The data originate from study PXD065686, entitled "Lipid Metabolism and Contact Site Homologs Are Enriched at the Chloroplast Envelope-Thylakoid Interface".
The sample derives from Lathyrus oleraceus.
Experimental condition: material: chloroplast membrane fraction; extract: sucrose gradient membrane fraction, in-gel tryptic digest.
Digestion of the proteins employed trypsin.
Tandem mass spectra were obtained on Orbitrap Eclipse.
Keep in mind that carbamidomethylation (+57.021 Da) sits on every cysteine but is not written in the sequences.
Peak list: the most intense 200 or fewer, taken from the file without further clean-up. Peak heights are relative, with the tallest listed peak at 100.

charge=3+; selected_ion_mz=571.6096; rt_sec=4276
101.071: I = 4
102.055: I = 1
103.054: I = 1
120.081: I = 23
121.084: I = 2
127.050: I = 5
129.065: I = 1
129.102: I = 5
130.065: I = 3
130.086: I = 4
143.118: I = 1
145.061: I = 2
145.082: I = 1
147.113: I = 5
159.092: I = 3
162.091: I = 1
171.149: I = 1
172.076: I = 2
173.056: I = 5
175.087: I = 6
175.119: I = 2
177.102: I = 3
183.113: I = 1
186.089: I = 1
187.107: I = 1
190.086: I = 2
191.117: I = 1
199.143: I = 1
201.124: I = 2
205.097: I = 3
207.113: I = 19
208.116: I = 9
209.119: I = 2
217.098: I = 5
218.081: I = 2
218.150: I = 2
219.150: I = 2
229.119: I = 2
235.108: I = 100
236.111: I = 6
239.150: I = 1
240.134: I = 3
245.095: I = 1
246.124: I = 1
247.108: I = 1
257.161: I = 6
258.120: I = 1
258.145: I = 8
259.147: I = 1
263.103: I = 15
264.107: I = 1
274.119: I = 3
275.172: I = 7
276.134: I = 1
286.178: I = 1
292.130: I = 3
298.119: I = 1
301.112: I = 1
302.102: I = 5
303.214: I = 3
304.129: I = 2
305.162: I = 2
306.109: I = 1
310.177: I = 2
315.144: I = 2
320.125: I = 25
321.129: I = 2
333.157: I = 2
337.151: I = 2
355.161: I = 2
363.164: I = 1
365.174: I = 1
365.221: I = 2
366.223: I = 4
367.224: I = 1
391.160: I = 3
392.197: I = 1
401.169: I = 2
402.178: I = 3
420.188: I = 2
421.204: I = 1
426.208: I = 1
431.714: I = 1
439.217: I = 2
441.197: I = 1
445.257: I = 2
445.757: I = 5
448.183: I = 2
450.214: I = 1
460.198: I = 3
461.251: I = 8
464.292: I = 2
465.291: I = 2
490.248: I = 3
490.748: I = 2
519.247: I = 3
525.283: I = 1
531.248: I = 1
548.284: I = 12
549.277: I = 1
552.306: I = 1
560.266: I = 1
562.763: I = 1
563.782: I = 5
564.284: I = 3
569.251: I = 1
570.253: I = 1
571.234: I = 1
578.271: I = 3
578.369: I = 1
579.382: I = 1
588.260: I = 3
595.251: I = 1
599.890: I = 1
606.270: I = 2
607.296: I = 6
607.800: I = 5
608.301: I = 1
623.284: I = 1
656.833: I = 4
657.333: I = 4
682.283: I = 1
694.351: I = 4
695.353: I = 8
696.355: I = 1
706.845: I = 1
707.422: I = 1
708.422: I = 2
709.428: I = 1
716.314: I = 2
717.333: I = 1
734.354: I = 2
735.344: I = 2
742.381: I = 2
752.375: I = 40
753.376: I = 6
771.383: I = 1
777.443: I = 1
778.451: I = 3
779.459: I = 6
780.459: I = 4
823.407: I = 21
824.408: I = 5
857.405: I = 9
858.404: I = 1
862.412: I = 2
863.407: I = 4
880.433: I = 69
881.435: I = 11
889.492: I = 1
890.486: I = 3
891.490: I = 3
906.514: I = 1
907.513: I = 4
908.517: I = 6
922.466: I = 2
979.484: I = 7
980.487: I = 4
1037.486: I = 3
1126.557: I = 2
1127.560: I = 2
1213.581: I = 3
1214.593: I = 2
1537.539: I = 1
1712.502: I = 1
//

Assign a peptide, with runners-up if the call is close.
GDEVVSFGVEDFEKR - firm, 99%

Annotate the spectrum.
ion	m/z
immonium F	120.081
y6	823.407
y8	979.484
y10++	607.296
y6 iso1	824.408
b3	302.102
y10++ iso1	607.800
b2	173.056
y9++	563.782
y8 iso1	980.487
y11++	656.833
y11++ iso1	657.333
y5	694.351
y9++ iso1	564.284
y8++	490.248
y10	1213.581
y2	303.214
y10 iso1	1214.593
y7	922.466
y1	175.119
y9	1126.557
y8++ iso1	490.748
b4	401.169
a2	145.061
y9 iso1	1127.560
immonium F iso1	121.084
immonium E	102.055
b6-H2O	569.251
y10++ iso2	608.301
Probably co-isolated: DFGAGFSWQK, 2+, precursor 571.77. Ions: y1 147.113, b2 263.103, y2 275.172, b3 320.125, b4 391.160, b5 448.183, y3 461.251, y4 548.284, b6 595.251, b7 682.283, y5 695.353, y6 752.375, y8 880.433